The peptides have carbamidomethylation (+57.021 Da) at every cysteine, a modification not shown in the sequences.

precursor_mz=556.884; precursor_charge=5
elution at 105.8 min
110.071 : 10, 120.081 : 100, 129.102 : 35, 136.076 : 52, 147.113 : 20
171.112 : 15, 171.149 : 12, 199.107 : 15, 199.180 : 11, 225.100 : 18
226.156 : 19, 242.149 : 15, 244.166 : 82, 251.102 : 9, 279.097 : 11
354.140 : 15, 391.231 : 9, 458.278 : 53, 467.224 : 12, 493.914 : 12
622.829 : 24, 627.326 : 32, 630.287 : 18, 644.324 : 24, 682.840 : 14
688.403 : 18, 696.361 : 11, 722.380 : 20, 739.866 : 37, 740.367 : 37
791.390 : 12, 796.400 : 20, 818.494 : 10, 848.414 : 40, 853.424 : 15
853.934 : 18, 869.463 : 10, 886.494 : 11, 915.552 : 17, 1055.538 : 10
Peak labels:
imm H 110.07
imm F 120.08
y1-H2O 129.10
y1 147.11
internal LG 171.11
y2-H2O 226.16
y2 244.17
y6 644.32
b6 722.38
b13 2+ 739.87
b13 2+ iso1 740.37
y7 791.39
b14 2+ 796.40
y8 848.41
b15 2+ 853.42
b15 2+ iso1 853.93
Sequence: VDKLEHPKPDFGDLNNLGFGDLDPK
Est. probability: 90%
Other contenders: none close
Modifications: none
Molecular formula: C125H190N32O40
Theoretical neutral mass: 2779.3817 Da
Bonds covered: 9 of 24
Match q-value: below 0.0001
Protein match: Arginine kinase (DPMN_052597, A0A9D4CLS7)
Location: 87-111
Residues the ladder does not order: V1-H6, P7-D13, N16-L17, G20-D23

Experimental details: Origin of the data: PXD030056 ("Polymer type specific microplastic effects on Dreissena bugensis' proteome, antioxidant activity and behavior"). Sample organism: Dreissena rostriformis bugensis. Sample conditions: material: digestive gland. Digested with trypsin. Instrument | Q Exactive HF-X.